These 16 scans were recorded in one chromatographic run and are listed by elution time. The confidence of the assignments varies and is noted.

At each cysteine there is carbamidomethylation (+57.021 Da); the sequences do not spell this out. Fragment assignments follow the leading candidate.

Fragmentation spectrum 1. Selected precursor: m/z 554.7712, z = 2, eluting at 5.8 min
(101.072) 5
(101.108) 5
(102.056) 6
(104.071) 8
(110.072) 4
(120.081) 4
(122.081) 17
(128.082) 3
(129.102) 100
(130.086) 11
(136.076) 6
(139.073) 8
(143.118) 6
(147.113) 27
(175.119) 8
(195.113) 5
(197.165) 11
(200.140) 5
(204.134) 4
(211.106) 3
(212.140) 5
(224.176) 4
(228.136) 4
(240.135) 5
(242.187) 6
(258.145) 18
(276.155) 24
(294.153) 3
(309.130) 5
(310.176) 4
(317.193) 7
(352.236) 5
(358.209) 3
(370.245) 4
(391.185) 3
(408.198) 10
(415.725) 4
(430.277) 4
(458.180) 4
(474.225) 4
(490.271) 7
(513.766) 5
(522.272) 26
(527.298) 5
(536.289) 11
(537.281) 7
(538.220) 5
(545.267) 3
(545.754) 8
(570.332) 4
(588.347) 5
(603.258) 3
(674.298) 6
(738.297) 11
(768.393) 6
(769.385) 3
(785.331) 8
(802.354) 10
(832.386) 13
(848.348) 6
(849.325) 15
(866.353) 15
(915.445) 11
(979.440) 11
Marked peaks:
| m/z | ion |
|---|---|
| 147.113 | y1+ |
| 276.155 | y2+ |
| 391.185 | y3+ |
| 538.220 | y4+ |
| 738.297 | y6+ |
| 866.353 | y7+ |
| 979.440 | y8+ |
| 242.187 | b2+ |
| 370.245 | b3+ |
| 832.386 | b7+ |
| 129.102 | y1-H2O+ |
| 130.086 | y1-NH3+ |
| 258.145 | y2-H2O+ |
| 603.258 | y5-CH4SO+ |
| 674.298 | y6-CH4SO+ |
| 802.354 | y7-CH4SO+ |
| 848.348 | y7-H2O+ |
| 849.325 | y7-NH3+ |
| 915.445 | y8-CH4SO+ |
| 224.176 | b2-H2O+ |
| 352.236 | b3-H2O+ |
| 212.140 | b4-H2O++ |
| 768.393 | b7-CH4SO+ |
| 101.108 | a1+ |
| 522.272 | precursor-CH4SO++ |
| 545.267 | precursor-H2O++ |
| 545.754 | precursor-NH3++ |
| 101.072 | imm Q |
| 102.056 | imm E |
Leading candidate: KIQAEM(ox)DEK via the M+1 peak (confidence 99%)

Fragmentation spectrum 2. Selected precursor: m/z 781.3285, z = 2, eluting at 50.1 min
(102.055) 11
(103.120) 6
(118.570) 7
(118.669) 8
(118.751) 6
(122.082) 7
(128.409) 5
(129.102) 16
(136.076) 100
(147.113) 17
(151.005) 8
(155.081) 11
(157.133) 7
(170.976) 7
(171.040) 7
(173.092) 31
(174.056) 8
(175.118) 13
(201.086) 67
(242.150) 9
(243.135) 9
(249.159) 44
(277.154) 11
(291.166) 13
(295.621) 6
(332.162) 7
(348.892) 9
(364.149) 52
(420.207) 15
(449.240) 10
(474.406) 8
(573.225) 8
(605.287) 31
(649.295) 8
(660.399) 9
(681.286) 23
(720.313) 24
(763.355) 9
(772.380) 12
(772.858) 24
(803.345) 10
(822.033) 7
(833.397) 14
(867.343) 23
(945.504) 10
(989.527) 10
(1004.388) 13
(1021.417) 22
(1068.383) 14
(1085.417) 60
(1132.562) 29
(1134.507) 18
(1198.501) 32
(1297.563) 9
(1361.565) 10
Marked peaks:
| m/z | ion |
|---|---|
| 147.113 | y1+ |
| 291.166 | y3+ |
| 420.207 | y4+ |
| 605.287 | y6+ |
| 720.313 | y7+ |
| 867.343 | y8+ |
| 1085.417 | y9+ |
| 1198.501 | y10+ |
| 1361.565 | y11+ |
| 681.286 | y11++ |
| 201.086 | b2+ |
| 364.149 | b3+ |
| 129.102 | y1-H2O+ |
| 803.345 | y8-CH4SO+ |
| 1021.417 | y9-CH4SO+ |
| 1068.383 | y9-NH3+ |
| 1134.507 | y10-CH4SO+ |
| 1297.563 | y11-CH4SO+ |
| 173.092 | a2+ |
| 249.159 | internal-YI-CO |
| 277.154 | internal-YI |
| 332.162 | internal-IW(diox) |
| 102.055 | imm E |
| 136.076 | imm Y |
Leading candidate: AEYIW(diox)M(ox)DGQEGSK (confidence 90%)

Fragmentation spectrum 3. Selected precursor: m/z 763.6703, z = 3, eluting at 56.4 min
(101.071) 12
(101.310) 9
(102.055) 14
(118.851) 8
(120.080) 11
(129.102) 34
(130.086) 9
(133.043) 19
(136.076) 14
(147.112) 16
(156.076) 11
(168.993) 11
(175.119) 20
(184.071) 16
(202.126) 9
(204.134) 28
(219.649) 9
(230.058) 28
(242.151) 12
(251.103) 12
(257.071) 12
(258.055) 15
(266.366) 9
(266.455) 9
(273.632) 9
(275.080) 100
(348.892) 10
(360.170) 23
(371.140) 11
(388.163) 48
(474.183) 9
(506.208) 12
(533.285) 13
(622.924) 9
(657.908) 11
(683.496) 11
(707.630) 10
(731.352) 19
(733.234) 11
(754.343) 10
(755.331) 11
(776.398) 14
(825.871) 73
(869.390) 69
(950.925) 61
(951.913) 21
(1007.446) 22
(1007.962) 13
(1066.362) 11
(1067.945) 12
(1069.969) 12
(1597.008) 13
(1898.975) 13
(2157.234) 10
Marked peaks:
| m/z | ion |
|---|---|
| 147.112 | y1+ |
| 204.134 | y2+ |
| 825.871 | y16++ |
| 869.390 | y17++ |
| 950.925 | y18++ |
| 275.080 | b2+ |
| 388.163 | b3+ |
| 129.102 | y1-H2O+ |
| 130.086 | y1-NH3+ |
| 257.071 | b2-H2O+ |
| 258.055 | b2-NH3+ |
| 371.140 | b3-NH3+ |
| 133.043 | a1+ |
| 360.170 | a3+ |
| 251.103 | internal-YS |
| 136.076 | imm Y |
Leading candidate: CNIYSPSSTSGIDRDMANDGK via the M+1 peak (confidence 90%)

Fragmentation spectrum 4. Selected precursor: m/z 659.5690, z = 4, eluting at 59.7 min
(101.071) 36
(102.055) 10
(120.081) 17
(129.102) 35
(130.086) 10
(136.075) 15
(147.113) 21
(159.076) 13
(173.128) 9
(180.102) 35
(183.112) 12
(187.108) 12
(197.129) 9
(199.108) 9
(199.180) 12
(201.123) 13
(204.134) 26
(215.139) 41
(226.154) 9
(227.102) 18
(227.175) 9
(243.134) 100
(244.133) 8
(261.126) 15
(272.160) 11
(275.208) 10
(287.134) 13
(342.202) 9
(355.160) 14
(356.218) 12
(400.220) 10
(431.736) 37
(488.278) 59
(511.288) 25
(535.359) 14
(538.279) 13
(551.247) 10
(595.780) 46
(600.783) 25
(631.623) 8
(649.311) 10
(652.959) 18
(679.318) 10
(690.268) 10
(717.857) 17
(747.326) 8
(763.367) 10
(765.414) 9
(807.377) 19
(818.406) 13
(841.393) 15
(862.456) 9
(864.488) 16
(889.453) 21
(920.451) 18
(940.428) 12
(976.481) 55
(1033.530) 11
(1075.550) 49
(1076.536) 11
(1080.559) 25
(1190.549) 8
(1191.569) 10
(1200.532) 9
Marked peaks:
| m/z | ion |
|---|---|
| 147.113 | y1+ |
| 275.208 | y2+ |
| 535.359 | y4+ |
| 864.488 | y7+ |
| 1080.559 | y9+ |
| 717.857 | y12++ |
| 261.126 | b2+ |
| 690.268 | b6+ |
| 551.247 | b10++ |
| 600.783 | b11++ |
| 649.311 | b12++ |
| 129.102 | y1-H2O+ |
| 130.086 | y1-NH3+ |
| 197.129 | b2-CH4SO+ |
| 355.160 | internal-PEQ |
| 511.288 | internal-PKGEV |
| 101.071 | imm Q |
| 102.055 | imm E |
| 120.081 | imm F |
Leading candidate: IM(ox)NDEAPKGEVPEQSEDDVFLKK via the M+1 peak (confidence 90%)

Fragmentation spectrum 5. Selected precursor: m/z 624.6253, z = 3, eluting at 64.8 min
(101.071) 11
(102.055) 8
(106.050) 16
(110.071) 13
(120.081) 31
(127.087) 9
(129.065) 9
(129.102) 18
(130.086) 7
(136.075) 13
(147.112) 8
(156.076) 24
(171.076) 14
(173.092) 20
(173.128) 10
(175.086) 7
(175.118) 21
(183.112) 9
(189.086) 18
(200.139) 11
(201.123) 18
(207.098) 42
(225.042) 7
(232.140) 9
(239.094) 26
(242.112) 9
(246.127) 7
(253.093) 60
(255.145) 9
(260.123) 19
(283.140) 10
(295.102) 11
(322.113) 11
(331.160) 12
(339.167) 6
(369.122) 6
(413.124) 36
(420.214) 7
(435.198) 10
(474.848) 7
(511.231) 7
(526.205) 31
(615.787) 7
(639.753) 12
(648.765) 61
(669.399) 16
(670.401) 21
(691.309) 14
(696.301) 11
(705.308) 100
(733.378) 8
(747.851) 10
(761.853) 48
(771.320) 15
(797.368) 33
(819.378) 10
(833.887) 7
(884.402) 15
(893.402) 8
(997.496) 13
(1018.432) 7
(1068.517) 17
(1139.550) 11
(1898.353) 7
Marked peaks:
| m/z | ion |
|---|---|
| 106.050 | y1+ |
| 207.098 | y2+ |
| 253.093 | b2+ |
| 413.124 | b3+ |
| 526.205 | b4+ |
| 648.765 | b11++ |
| 705.308 | b12++ |
| 761.853 | b13++ |
| 797.368 | b14++ |
| 189.086 | y2-H2O+ |
| 260.123 | y3-H2O+ |
| 331.160 | y4-H2O+ |
| 696.301 | b12-H2O++ |
| 173.092 | internal-AT |
| 102.055 | imm E |
| 110.071 | imm H |
Leading candidate: DHCIPADRSEDLLAATS via the M+1 peak (confidence 99%)

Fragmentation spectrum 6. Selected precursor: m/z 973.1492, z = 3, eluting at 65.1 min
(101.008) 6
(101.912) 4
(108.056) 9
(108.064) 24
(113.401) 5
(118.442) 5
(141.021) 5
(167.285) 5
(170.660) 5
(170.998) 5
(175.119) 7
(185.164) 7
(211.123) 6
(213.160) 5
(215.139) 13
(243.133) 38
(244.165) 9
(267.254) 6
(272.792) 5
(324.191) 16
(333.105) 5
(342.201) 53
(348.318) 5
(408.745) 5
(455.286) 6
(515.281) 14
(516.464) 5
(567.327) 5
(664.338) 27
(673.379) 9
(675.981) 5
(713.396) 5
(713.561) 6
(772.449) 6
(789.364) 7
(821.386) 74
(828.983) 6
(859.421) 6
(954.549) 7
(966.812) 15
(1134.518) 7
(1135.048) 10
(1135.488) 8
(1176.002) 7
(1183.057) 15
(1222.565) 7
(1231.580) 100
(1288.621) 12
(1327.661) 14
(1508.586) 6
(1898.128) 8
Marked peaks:
| m/z | ion |
|---|---|
| 244.165 | y2+ |
| 515.281 | y5+ |
| 1327.661 | y12+ |
| 664.338 | y12++ |
| 1134.518 | y20++ |
| 1183.057 | y21++ |
| 1231.580 | y22++ |
| 243.133 | b2+ |
| 342.201 | b3+ |
| 455.286 | b4+ |
| 1222.565 | y22-H2O++ |
| 324.191 | b3-H2O+ |
| 215.139 | a2+ |
| 966.812 | precursor-H2O+++ |
| 185.164 | internal-IV-CO |
| 213.160 | internal-IV |
Leading candidate: EIVLPPHEEESVTEPETEKEVPSSPK via the M+1 peak (confidence 90%)

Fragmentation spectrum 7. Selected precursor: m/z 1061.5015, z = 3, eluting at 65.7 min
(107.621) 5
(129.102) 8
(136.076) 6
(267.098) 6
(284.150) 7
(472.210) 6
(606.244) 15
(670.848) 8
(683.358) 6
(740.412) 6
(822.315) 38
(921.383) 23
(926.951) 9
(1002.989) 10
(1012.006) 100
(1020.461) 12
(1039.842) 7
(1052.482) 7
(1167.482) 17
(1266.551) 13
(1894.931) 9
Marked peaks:
| m/z | ion |
|---|---|
| 606.244 | y6+ |
| 822.315 | y8+ |
| 921.383 | y9+ |
| 1020.461 | y10+ |
| 1167.482 | y11+ |
| 1266.551 | y12+ |
Leading candidate: ASGKPSVLATANSESNSSVQVM(ox)VVSEGDDGSR via the M+1 peak (confidence 50%)

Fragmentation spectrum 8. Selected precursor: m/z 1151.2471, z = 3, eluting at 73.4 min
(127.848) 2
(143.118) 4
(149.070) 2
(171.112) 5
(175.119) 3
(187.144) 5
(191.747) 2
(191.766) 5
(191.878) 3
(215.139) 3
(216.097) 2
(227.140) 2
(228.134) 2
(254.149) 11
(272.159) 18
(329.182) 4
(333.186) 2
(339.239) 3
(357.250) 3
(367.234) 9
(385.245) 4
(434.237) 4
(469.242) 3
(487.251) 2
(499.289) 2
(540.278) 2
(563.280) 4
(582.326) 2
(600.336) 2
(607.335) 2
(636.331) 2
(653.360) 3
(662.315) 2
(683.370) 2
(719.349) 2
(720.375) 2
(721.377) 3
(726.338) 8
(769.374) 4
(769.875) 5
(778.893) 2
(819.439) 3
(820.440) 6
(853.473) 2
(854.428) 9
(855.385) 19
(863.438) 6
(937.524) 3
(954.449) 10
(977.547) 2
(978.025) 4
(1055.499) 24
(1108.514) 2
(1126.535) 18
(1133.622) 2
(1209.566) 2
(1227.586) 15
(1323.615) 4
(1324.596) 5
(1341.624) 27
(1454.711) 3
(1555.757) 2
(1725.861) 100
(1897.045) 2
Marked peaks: no assignments
Leading candidate: unknown

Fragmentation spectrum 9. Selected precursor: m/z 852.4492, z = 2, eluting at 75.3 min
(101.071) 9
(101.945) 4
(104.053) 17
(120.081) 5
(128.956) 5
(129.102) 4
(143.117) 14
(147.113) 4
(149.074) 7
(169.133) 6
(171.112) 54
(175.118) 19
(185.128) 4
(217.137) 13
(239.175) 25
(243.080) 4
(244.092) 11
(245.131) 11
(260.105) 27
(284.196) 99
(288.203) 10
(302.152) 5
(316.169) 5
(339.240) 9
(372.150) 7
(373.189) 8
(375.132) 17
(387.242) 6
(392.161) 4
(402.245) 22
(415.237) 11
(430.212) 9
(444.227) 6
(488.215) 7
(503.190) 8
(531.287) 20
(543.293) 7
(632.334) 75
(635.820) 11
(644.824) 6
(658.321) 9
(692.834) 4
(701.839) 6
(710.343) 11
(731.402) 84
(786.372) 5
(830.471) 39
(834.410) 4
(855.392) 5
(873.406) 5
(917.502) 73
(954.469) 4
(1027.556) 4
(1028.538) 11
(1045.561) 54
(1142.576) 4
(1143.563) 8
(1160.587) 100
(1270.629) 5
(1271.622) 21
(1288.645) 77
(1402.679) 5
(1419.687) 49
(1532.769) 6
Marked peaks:
| m/z | ion |
|---|---|
| 175.118 | y1+ |
| 288.203 | y2+ |
| 402.245 | y3+ |
| 531.287 | y4+ |
| 632.334 | y5+ |
| 731.402 | y6+ |
| 830.471 | y7+ |
| 917.502 | y8+ |
| 1045.561 | y9+ |
| 1160.587 | y10+ |
| 1288.645 | y11+ |
| 644.824 | y11++ |
| 1419.687 | y12+ |
| 710.343 | y12++ |
| 1532.769 | y13+ |
| 171.112 | b2+ |
| 284.196 | b3+ |
| 415.237 | b4+ |
| 543.293 | b5+ |
| 658.321 | b6+ |
| 786.372 | b7+ |
| 873.406 | b8+ |
| 1027.556 | y9-H2O+ |
| 1028.538 | y9-NH3+ |
| 1142.576 | y10-H2O+ |
| 1143.563 | y10-NH3+ |
| 1270.629 | y11-H2O+ |
| 1271.622 | y11-NH3+ |
| 635.820 | y11-H2O++ |
| 701.839 | y12-NH3++ |
| 855.392 | b8-H2O+ |
| 954.469 | b9-H2O+ |
| 143.117 | a2+ |
| 387.242 | a4+ |
| 185.128 | internal-AI |
| 217.137 | internal-IM-CO |
| 244.092 | internal-QD |
| 245.131 | internal-IM |
| 260.105 | internal-MQ |
| 316.169 | internal-AIM |
| 372.150 | internal-QDQ |
| 373.189 | internal-IMQ |
| 375.132 | internal-MQD |
| 444.227 | internal-AIMQ |
| 488.215 | internal-IMQD |
| 503.190 | internal-MQDQ |
| 101.071 | imm Q |
| 104.053 | imm M |
Leading candidate: VAIMQDQSVVTENLR via the M+1 peak (confidence 99%)

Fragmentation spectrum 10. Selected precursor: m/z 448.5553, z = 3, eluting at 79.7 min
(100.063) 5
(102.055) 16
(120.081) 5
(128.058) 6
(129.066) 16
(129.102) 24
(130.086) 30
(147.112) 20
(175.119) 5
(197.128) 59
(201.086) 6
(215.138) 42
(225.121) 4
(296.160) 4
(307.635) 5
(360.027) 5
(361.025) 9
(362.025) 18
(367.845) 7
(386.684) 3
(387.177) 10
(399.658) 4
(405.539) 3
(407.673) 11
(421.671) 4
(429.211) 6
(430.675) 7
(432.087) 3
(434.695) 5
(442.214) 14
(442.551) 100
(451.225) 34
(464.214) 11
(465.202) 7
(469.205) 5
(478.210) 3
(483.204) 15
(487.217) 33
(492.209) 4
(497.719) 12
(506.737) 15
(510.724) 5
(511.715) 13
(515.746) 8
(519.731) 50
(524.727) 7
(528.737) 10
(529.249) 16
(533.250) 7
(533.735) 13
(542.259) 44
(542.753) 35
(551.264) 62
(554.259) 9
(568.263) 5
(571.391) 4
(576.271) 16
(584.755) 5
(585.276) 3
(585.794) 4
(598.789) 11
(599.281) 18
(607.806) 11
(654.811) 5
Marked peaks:
| m/z | ion |
|---|---|
| 147.112 | y1+ |
| 451.225 | y7++ |
| 515.746 | y8++ |
| 551.264 | y9++ |
| 367.845 | y9+++ |
| 469.205 | b8++ |
| 599.281 | b10++ |
| 129.102 | y1-H2O+ |
| 130.086 | y1-NH3+ |
| 442.214 | y7-H2O++ |
| 506.737 | y8-H2O++ |
| 542.259 | y9-H2O++ |
| 542.753 | y9-NH3++ |
| 533.735 | b9-H2O++ |
| 442.551 | precursor-H2O+++ |
| 102.055 | imm E |
| 120.081 | imm F |
Leading candidate: KNAEAKELFLK with an iron(III) ion in place of three protons (+52.911 Da) (unlocalised) (confidence 85%)

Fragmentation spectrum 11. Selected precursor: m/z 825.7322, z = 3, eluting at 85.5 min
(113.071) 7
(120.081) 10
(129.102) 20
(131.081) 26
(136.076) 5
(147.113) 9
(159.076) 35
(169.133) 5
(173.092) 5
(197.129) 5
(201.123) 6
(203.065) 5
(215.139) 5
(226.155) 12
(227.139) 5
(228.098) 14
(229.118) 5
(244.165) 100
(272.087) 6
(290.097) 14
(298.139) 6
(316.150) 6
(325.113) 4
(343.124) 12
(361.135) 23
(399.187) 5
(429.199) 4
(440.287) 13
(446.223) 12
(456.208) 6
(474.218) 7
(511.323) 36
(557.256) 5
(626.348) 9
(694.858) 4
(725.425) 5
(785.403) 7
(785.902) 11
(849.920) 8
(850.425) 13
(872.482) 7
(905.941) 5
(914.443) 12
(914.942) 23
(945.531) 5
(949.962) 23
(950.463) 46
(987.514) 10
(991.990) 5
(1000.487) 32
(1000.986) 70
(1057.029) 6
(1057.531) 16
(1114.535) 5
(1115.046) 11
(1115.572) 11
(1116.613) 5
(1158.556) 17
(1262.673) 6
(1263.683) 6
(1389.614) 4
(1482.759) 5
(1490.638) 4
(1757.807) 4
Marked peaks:
| m/z | ion |
|---|---|
| 147.113 | y1+ |
| 244.165 | y2+ |
| 440.287 | y4+ |
| 511.323 | y5+ |
| 626.348 | y6+ |
| 725.425 | y7+ |
| 872.482 | y8+ |
| 987.514 | y9+ |
| 1262.673 | y11+ |
| 1482.759 | y13+ |
| 785.403 | y14++ |
| 849.920 | y15++ |
| 914.443 | y16++ |
| 949.962 | y17++ |
| 1000.487 | y18++ |
| 1057.029 | y19++ |
| 1114.535 | y20++ |
| 159.076 | b2+ |
| 361.135 | b4+ |
| 474.218 | b5+ |
| 129.102 | y1-H2O+ |
| 226.155 | y2-H2O+ |
| 227.139 | y2-NH3+ |
| 228.098 | b3-H2O+ |
| 343.124 | b4-H2O+ |
| 456.208 | b5-H2O+ |
| 557.256 | b6-H2O+ |
| 131.081 | a2+ |
| 446.223 | a5+ |
| 169.133 | internal-PV-CO |
| 173.092 | internal-TA |
| 197.129 | internal-PV |
| 201.123 | internal-DL-CO |
| 203.065 | internal-SD |
| 215.139 | internal-LT |
| 229.118 | internal-DL |
| 272.087 | internal-SSD-H2O |
| 290.097 | internal-SSD |
| 298.139 | internal-SDL-H2O |
| 316.150 | internal-SDL |
| 120.081 | imm F |
| 136.076 | imm Y |
| 785.902 | y14++ isotope |
| 850.425 | y15++ isotope |
| 914.942 | y16++ isotope |
| 950.463 | y17++ isotope |
| 1000.986 | y18++ isotope |
| 1057.531 | y19++ isotope |
| 1115.046 | y20++ isotope |
| 1263.683 | y11+ isotope |
Leading candidate: ASSDLTAEESGYFKDFVDAPVPK via the M+2 peak (confidence 99%)

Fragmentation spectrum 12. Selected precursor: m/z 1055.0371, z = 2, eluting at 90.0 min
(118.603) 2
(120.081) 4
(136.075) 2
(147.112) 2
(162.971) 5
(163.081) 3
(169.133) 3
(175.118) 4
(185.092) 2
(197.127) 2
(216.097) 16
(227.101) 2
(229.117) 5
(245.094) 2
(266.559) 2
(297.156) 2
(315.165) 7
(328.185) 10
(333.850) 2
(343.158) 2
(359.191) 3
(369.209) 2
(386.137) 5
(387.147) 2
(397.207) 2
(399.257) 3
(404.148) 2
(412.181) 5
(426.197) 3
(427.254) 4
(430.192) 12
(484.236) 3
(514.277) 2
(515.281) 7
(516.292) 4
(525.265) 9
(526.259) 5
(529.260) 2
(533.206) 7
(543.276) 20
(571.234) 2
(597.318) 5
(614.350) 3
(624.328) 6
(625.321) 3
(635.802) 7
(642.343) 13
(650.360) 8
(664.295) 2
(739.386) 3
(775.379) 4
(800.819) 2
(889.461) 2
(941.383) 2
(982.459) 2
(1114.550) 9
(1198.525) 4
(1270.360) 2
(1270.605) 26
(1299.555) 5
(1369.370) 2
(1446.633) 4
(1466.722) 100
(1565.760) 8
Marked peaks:
| m/z | ion |
|---|---|
| 175.118 | y1+ |
| 650.360 | y6+ |
| 1270.605 | y12+ |
| 635.802 | y12++ |
| 1466.722 | y14+ |
| 216.097 | b2+ |
| 315.165 | b3+ |
| 430.192 | b4+ |
| 543.276 | b5+ |
| 642.343 | b6+ |
| 297.156 | b3-H2O+ |
| 412.181 | b4-H2O+ |
| 525.265 | b5-H2O+ |
| 624.328 | b6-H2O+ |
| 625.321 | b6-NH3+ |
| 515.281 | a5+ |
| 614.350 | a6+ |
| 169.133 | internal-VP-CO |
| 185.092 | internal-PS |
| 197.127 | internal-VP |
| 229.117 | internal-DL |
| 328.185 | internal-VDL |
| 343.158 | internal-QVD |
| 427.254 | internal-VDLV |
| 120.081 | imm F |
Leading candidate: SQVDLVPVPSFSSDGFAVTR via the M+1 peak (confidence 90%)

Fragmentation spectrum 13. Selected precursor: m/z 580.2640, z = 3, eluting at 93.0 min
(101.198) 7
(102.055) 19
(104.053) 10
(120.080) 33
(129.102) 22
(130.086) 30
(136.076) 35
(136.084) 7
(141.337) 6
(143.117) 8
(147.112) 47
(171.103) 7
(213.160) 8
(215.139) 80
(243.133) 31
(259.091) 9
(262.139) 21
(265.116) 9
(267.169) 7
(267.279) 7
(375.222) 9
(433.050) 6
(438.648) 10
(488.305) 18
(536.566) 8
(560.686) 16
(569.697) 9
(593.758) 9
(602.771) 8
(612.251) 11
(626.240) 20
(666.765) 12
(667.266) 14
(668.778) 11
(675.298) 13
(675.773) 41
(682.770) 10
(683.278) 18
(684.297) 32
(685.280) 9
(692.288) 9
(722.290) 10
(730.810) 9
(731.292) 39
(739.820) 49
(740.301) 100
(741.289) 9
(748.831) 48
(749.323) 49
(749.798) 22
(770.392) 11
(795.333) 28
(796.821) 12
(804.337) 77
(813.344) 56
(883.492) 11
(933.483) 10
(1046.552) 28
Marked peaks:
| m/z | ion |
|---|---|
| 147.112 | y1+ |
| 262.139 | y2+ |
| 375.222 | y3+ |
| 488.305 | y4+ |
| 602.771 | y10++ |
| 684.297 | y11++ |
| 813.344 | y13++ |
| 243.133 | b2+ |
| 129.102 | y1-H2O+ |
| 130.086 | y1-NH3+ |
| 675.298 | y11-H2O++ |
| 739.820 | y12-H2O++ |
| 804.337 | y13-H2O++ |
| 215.139 | a2+ |
| 259.091 | internal-EE |
| 102.055 | imm E |
| 120.080 | imm F |
| 136.076 | imm Y |
Leading candidate: IEEYSSELFDLLDK with a calcium ion in place of two protons (+37.947 Da); the site is not settled (confidence 90%)

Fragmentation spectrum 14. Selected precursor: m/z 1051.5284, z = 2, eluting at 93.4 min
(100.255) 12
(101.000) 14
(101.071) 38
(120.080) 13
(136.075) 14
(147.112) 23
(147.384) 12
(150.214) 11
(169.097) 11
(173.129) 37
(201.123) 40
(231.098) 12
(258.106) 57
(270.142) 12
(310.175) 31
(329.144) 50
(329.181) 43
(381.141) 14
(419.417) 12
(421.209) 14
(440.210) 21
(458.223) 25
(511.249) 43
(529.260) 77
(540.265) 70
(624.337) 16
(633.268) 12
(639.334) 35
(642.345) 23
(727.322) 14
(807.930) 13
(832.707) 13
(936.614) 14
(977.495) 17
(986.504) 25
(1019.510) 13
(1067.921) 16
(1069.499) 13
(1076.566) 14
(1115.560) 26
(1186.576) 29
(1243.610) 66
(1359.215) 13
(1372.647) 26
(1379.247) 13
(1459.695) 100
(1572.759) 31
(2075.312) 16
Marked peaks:
| m/z | ion |
|---|---|
| 147.112 | y1+ |
| 310.175 | y2+ |
| 540.265 | y4+ |
| 639.334 | y5+ |
| 986.504 | y8+ |
| 1115.560 | y9+ |
| 1243.610 | y11+ |
| 1372.647 | y12+ |
| 1459.695 | y13+ |
| 1572.759 | y14+ |
| 201.123 | b2+ |
| 329.181 | b3+ |
| 458.223 | b4+ |
| 529.260 | b5+ |
| 642.345 | b6+ |
| 421.209 | y3-H2O+ |
| 440.210 | b4-H2O+ |
| 511.249 | b5-H2O+ |
| 624.337 | b6-H2O+ |
| 173.129 | a2+ |
| 231.098 | internal-TE |
| 258.106 | internal-QE |
| 329.144 | internal-QEA |
| 101.071 | imm Q |
| 120.080 | imm F |
| 136.075 | imm Y |
Leading candidate: SIQEAISEGAESFLVTEYK via the M+1 peak (confidence 90%)

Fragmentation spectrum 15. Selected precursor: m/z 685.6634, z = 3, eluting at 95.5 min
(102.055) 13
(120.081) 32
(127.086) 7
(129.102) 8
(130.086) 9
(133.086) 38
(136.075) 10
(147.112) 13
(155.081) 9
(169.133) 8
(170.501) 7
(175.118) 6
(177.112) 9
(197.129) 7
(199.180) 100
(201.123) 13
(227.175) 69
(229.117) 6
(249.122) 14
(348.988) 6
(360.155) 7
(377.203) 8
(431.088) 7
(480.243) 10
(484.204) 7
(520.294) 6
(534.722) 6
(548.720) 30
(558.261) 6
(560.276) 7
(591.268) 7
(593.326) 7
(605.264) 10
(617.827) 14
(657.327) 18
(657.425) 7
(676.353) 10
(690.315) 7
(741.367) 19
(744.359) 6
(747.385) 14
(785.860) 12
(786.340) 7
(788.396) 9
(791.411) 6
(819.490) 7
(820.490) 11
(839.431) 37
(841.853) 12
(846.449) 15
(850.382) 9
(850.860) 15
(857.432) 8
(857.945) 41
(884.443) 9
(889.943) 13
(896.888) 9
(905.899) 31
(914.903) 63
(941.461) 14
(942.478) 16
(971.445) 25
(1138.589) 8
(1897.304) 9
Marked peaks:
| m/z | ion |
|---|---|
| 147.112 | y1+ |
| 377.203 | y3+ |
| 676.353 | y6+ |
| 747.385 | y7+ |
| 846.449 | y8+ |
| 785.860 | y14++ |
| 850.382 | y15++ |
| 914.903 | y16++ |
| 971.445 | y17++ |
| 227.175 | b2+ |
| 129.102 | y1-H2O+ |
| 130.086 | y1-NH3+ |
| 905.899 | y16-H2O++ |
| 199.180 | a2+ |
| 102.055 | imm E |
Leading candidate: LLEESEVEEIVAGIETEK with a potassium ion in place of a proton (+37.956 Da); the site is not settled (confidence 90%)

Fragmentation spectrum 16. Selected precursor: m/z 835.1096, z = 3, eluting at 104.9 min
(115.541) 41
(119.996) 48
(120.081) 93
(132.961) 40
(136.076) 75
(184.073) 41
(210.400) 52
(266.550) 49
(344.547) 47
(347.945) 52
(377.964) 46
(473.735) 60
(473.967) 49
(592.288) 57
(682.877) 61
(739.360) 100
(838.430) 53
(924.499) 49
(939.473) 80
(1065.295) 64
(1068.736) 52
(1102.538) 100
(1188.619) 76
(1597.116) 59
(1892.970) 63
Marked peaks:
| m/z | ion |
|---|---|
| 592.288 | y6+ |
| 739.360 | y7+ |
| 838.430 | y8+ |
| 939.473 | y9+ |
| 1102.538 | y10+ |
| 1188.619 | b13+ |
| 184.073 | b3-H2O+ |
| 120.081 | imm F |
| 136.076 | imm Y |
Leading candidate: GSGLGAEIVGTFVLVYTVFSATDAK via the M+1 peak (confidence 90%)

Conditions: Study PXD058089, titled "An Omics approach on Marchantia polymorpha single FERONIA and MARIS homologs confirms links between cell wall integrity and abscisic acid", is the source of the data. The origin of the sample is Marchantia polymorpha. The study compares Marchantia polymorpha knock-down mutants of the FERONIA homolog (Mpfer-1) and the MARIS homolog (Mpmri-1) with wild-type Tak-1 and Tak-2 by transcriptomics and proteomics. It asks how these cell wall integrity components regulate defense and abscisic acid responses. The protein sample was treated with trypsin for digestion. Setup: Q Exactive Plus, HCD.